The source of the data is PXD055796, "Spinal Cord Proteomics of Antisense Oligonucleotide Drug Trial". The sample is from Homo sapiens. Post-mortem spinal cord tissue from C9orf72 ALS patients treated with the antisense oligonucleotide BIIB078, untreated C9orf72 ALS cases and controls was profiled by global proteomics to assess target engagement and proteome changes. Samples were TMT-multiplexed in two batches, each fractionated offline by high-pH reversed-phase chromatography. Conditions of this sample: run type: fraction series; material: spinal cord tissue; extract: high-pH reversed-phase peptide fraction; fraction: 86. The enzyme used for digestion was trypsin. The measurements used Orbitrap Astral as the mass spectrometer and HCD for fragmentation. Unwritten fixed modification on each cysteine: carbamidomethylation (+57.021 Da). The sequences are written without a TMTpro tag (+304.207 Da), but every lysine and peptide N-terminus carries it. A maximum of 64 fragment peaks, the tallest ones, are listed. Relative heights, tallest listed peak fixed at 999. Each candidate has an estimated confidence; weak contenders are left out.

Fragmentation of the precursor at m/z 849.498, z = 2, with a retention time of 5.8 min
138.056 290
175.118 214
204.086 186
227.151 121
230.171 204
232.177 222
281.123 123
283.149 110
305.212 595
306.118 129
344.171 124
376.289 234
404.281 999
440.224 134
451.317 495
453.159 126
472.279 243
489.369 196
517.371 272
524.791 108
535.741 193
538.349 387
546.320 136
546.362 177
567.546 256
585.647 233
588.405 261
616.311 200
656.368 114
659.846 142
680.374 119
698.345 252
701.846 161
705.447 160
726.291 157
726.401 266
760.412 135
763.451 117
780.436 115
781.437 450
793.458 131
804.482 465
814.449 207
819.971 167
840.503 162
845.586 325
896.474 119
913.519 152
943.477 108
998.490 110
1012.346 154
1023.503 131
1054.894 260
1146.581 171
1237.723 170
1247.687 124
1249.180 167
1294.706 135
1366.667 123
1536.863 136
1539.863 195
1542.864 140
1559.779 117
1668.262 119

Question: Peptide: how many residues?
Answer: 10 residues in total.

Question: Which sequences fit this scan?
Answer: VIATDINESK
Match confidence: secure
Other possibilities: none

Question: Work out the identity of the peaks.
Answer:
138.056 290 ?
175.118 214 ?
204.086 186 ?
227.151 121 ?
230.171 204 ?
232.177 222 ?
281.123 123 ?
283.149 110 ?
305.212 595 cleaved tag
306.118 129 ?
344.171 124 ?
376.289 234 a1
404.281 999 b1
440.224 134 ?
451.317 495 y1
453.159 126 ?
472.279 243 ?
489.369 196 a2
517.371 272 b2
524.791 108 ?
535.741 193 ?
538.349 387 y2
546.320 136 ?
546.362 177 ?
567.546 256 ?
585.647 233 ?
588.405 261 b3
616.311 200 ?
656.368 114 ?
659.846 142 ?
680.374 119 ?
698.345 252 ?
701.846 161 ?
705.447 160 ?
726.291 157 ?
726.401 266 ?
760.412 135 ?
763.451 117 ?
780.436 115 ?
781.437 450 y4
793.458 131 ?
804.482 465 b5
814.449 207 ?
819.971 167 ?
840.503 162 precursor-H2O^2
845.586 325 ?
896.474 119 ?
913.519 152 ?
943.477 108 ?
998.490 110 ?
1012.346 154 ?
1023.503 131 ?
1054.894 260 ?
1146.581 171 ?
1237.723 170 ?
1247.687 124 b9
1249.180 167 ?
1294.706 135 y9
1366.667 123 ?
1536.863 136 ?
1539.863 195 ?
1542.864 140 ?
1559.779 117 ?
1668.262 119 ?